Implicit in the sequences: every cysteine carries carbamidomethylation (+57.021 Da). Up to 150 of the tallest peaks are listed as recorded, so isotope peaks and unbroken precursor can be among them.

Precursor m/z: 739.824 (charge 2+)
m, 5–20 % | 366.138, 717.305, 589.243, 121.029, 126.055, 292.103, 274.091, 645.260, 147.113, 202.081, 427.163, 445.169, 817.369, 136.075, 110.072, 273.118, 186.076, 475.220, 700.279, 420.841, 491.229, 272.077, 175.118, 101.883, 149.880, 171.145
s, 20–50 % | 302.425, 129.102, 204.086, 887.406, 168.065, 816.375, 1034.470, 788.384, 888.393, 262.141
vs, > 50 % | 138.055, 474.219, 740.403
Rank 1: GDSGGAFAVQDPN[Deamidated]DK
Probability: 98%
Modified residues: deamidation on N13
Elemental formula: C61H91N17O26
Cleavages seen: 8 of 14
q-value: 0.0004
Taxon: Homo sapiens
Peak assignments: 147.11 y1; 262.14 y2; 474.22 y4; 589.24 y5; 717.31 y6; 816.38 y7; 887.41 y8; 1034.47 y9; 445.17 b6; 129.10 y1-H2O; 700.28 y6-NH3; 427.16 b6-H2O; 645.26 b8-H2O; 202.08 internal SGG; 273.12 internal SGGA; 475.22 y4 M+1

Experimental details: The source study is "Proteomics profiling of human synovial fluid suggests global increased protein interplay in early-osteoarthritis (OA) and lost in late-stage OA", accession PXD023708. Source organism: Homo sapiens. The sample: material: synovial fluid; clinical group: knee osteoarthritis. The protease here was trypsin. Fragmentation by HCD; spectra measured on Q Exactive HF-X.